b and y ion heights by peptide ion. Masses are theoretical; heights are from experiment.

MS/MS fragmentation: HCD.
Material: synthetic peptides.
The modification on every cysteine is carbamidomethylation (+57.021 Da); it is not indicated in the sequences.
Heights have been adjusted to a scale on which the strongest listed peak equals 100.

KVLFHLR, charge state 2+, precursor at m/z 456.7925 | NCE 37
175.119	30	y1+
228.171	5	b2+
286.669	2	y4++
288.203	8	y2+
341.255	1	b3+
343.211	1	y5++
425.262	19	y3+
572.330	38	y4+
625.382	1	b5+
685.414	100	y5+
784.483	49	y6+

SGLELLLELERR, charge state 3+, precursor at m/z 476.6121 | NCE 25
145.061	6	b2+
166.114	1	y2++
175.119	1	y1+
258.145	7	b3+
287.177	1	y4++
331.220	3	y2+
351.698	1	y5++
387.187	3	b4+
408.240	6	y6++
460.263	1	y3+
464.782	18	y7++
500.271	1	b5+
521.324	50	y8++
573.347	1	y4+
585.846	100	y9++
613.356	1	b6+
642.388	38	y10++
670.898	32	y11++
702.389	1	y5+
726.440	1	b7+
815.473	1	y6+

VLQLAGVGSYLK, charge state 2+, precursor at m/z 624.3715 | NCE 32
147.113	36	y1+
213.160	53	b2+
260.197	12	y2+
341.218	72	b3+
423.260	11	y3+
454.302	8	b4+
567.314	55	y5+
666.382	17	y6+
723.404	92	y7+
794.441	100	y8+
907.525	79	y9+
1035.583	37	y10+

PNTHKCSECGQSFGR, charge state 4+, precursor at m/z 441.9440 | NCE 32
175.119	14	y1+
190.108	3	y3++
212.103	11	b2+
232.140	45	y2+
313.151	4	b3+
379.209	46	y3+
413.187	6	b7++
450.210	9	b4+
466.241	100	y4+
477.709	9	b8++
557.724	8	b9++
586.235	15	b10++
594.299	6	y5+
651.321	4	y6+

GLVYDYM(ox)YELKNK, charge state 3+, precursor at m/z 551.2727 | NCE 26
147.113	2	y1+
171.113	21	b2+
261.156	5	y2+
270.181	10	b3+
389.251	3	y3+
471.242	1	y7++
502.335	4	y4+
552.773	15	y8++
610.287	35	y9++
631.377	3	y5+
691.818	100	y10++
741.353	70	y11++
794.441	7	y6+
941.476	3	y7+
1104.539	3	y8+
1219.566	4	y9+